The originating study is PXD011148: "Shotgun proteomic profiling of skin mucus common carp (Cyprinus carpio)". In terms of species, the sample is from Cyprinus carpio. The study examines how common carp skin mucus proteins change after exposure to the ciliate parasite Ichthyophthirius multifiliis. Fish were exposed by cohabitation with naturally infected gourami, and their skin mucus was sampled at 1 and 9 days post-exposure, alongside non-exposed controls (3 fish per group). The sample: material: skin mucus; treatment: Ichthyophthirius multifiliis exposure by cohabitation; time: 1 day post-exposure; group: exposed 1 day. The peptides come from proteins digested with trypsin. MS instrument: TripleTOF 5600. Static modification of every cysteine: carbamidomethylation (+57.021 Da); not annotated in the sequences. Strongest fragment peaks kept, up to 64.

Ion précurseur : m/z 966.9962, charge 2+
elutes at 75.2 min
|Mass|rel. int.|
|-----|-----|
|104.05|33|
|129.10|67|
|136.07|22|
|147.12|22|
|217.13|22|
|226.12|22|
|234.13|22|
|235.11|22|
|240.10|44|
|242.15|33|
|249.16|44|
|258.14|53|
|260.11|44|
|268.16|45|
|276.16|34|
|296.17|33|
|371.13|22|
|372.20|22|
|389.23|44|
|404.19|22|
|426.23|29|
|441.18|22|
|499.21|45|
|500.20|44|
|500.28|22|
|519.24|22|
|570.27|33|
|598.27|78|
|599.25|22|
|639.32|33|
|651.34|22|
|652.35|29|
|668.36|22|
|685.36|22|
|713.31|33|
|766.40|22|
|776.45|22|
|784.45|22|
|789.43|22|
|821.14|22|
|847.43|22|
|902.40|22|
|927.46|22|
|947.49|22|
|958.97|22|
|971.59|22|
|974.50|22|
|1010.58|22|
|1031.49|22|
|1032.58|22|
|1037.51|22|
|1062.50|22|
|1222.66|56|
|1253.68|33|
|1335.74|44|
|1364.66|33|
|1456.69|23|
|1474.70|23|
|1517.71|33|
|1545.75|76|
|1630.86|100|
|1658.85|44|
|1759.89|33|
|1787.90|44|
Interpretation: (pyro)-QQMQVLNDRLATYLEK (good)
Mods: cyclisation to pyroglutamate on the N-terminus
Elemental formula: C84H137N23O27S
Theoretical neutral mass: 1931.9775 Da
Precursor error: +0.2 ppm
Bonds covered: 6 of 15
Observed mass: 1931.978 Da
Residues the ladder does not order: Q1-Q2, Q4-V5, N7-Y13, E15-K16
Fragment annotation: M immonium 104.05; y(1)-18 129.10; b(2) 240.10; y(2)-18 258.14; y(2) 276.16; b(3) 371.13; y(3) 389.23; a(5) 570.27; b(5) 598.27; y(11)(2+) 668.36; y(10) 1222.66; y(11) 1335.74; b(12)-17 1364.66